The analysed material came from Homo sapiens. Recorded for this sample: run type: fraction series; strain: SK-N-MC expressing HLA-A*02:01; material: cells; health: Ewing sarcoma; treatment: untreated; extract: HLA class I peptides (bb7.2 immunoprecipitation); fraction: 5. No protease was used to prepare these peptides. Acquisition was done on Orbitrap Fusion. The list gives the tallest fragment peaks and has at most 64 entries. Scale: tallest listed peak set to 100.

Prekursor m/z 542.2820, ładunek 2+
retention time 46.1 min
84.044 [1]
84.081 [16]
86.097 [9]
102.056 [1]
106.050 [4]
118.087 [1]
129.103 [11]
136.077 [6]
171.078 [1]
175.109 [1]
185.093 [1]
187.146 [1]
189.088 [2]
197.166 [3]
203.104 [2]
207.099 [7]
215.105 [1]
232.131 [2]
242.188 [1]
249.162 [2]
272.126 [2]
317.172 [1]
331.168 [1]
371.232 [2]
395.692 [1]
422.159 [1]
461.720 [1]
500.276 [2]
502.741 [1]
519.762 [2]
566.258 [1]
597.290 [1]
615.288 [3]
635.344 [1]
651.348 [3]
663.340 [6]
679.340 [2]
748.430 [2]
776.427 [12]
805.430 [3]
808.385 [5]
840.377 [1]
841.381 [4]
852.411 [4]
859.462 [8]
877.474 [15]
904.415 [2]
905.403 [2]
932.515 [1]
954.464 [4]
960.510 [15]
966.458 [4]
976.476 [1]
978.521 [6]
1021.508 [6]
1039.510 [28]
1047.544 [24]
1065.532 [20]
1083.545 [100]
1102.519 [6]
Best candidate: KLEEYITTS (99%)
Calculated monoisotopic mass: 1082.5496 Da
Error: -0.1 ppm
Matched intensity: 31%
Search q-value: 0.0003
Source protein: Structural maintenance of chromosomes protein 1A (SMC1A, Q14683)
Residues: 437-445
Protein's organism: Homo sapiens
Order not fixed by the main ion series: K1-L2
Peaks accounted for:
84.044 [1] immonium E-H2O
84.081 [16] immonium K-NH3
86.097 [9] immonium L/I
102.056 [1] immonium E
106.050 [4] y1
118.087 [1] ?
129.103 [11] ?
136.077 [6] immonium Y
171.078 [1] ?
175.109 [1] ?
185.093 [1] ?
187.146 [1] ?
189.088 [2] y2-H2O
197.166 [3] ?
203.104 [2] ?
207.099 [7] y2
215.105 [1] ?
232.131 [2] ?
242.188 [1] b2
249.162 [2] ?
272.126 [2] ?
317.172 [1] ?
331.168 [1] ?
371.232 [2] b3
395.692 [1] ?
422.159 [1] internal-EEY
461.720 [1] ?
500.276 [2] b4
502.741 [1] ?
519.762 [2] ?
566.258 [1] ?
597.290 [1] ?
615.288 [3] ?
635.344 [1] a5
651.348 [3] ?
663.340 [6] b5
679.340 [2] ?
748.430 [2] a6
776.427 [12] b6
805.430 [3] ?
808.385 [5] ?
840.377 [1] ?
841.381 [4] ?
852.411 [4] ?
859.462 [8] b7-H2O
877.474 [15] b7
904.415 [2] ?
905.403 [2] ?
932.515 [1] ?
954.464 [4] ?
960.510 [15] b8-H2O
966.458 [4] ?
976.476 [1] ?
978.521 [6] b8
1021.508 [6] ?
1039.510 [28] ?
1047.544 [24] ?
1065.532 [20] ?
1083.545 [100] ?
1102.519 [6] ?